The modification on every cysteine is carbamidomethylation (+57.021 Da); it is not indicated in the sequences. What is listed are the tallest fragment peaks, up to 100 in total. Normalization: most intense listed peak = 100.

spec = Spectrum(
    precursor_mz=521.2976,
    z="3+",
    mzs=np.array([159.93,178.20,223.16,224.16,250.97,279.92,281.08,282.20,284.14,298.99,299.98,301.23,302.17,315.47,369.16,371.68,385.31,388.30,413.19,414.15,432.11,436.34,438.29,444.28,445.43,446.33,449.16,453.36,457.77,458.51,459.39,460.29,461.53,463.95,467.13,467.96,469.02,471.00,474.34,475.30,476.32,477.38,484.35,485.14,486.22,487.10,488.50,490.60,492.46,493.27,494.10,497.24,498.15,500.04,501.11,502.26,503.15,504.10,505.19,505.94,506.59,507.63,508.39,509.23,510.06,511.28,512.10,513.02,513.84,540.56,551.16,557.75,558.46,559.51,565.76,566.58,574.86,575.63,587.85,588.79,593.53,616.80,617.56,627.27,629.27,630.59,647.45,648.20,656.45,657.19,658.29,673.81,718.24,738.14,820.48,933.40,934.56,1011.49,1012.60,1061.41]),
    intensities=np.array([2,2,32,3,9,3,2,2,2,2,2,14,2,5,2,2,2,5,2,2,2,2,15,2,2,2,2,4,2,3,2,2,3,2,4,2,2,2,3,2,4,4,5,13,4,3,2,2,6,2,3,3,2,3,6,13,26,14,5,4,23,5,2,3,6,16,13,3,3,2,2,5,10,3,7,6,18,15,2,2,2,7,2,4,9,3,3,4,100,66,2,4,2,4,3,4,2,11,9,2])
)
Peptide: SYYHPATLAGILKK
Confidence: confident, 99%
PTMs: none; Monoisotopic mass: 1560.8664 Da; Mass error: +2.9 ppm; Cleavages seen: 8 of 13; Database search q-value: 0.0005; From protein: Collagenase 3 (Mmp13, P33435); Location: 46-59; Protein's organism: Mus musculus; Precursor neutral mass: 1560.871 Da; Order not fixed by the main ion series: S1-Y2, A6-L8, L12-K14
Labelled peaks: y12²⁺ (656.45); a2 (223.16); b9²⁺ (503.15); y10²⁺ (506.59); y11²⁺ (574.86); y10 (1011.49); y6 (629.27); b2 (250.97); y10 13C (1012.60); y3 (388.30); b5 (648.20); b8 (933.40); b4 (551.16); b8 13C (934.56); b10 (1061.41)

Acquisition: Source species: Mus musculus. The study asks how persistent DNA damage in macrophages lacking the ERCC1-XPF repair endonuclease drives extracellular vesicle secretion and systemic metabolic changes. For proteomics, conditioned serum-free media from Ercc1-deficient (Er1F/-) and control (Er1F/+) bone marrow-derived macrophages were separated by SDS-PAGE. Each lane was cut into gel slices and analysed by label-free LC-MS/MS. Sample details: run type: fraction series; material: bone marrow-derived macrophage conditioned medium; medium: serum-free medium; time: 24 hours culture; extract: SDS-PAGE gel slices, in-gel trypsin digest. The digestion used trypsin. For these measurements the instrument was LTQ Orbitrap. Fragment masses are of low resolution, good to about 0.5 m/z.